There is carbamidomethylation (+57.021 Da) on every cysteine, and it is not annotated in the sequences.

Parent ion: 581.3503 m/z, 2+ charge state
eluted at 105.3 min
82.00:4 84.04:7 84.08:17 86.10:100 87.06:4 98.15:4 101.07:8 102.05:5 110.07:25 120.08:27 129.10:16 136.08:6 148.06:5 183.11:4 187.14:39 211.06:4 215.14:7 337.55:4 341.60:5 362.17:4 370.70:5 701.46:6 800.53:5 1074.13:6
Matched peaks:
mz,ion
701.46,y(7)
800.53,y(8) +V
215.14,b(2) +TI
362.17,b(3) +M(+15.99)
129.10,y(1)-H2O
187.14,a(2)
84.08,imm. K-NH3
86.10,imm. L/I
Best hit: TIM(+15.99)VGLSLALK (0.90)
Mods: oxidation on M3
Formula: C52H96N12O15S
Intensity explained: 61%
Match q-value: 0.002
Observed mass: 1160.686 Da
Stretches of unproven order: T1-I2, G5-K11

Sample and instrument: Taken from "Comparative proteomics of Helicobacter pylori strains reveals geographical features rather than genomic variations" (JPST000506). The sample: organism: Helicobacter pylori. The protease here was trypsin.